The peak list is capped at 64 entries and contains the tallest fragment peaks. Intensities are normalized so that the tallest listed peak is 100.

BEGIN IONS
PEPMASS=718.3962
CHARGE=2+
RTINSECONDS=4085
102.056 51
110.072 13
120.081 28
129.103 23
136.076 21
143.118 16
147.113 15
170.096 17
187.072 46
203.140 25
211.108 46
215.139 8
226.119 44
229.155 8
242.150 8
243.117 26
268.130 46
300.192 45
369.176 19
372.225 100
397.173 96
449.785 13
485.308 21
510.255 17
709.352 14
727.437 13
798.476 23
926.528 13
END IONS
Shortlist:
1. IN[-17.0265]GEIQALELPQK, 75%
2. other, 25%
Matched peaks:
immonium E 102.056
y1-H2O 129.103
y1 147.113
int(GE) 187.072
b2 211.108
int(PQ) 226.119
int(IQ) 242.150
b3 268.130
a4 369.176
y3 372.225
b4 397.173
y4 485.308
b5 510.255
b7 709.352
y6 727.437
y7 798.476
y8 926.528

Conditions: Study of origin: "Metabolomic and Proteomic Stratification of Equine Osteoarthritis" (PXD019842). Sample species: Equus caballus. Sample details: material: synovial fluid; extract: ProteoMiner depleted. Digestion was done with trypsin. Acquired on Q Exactive.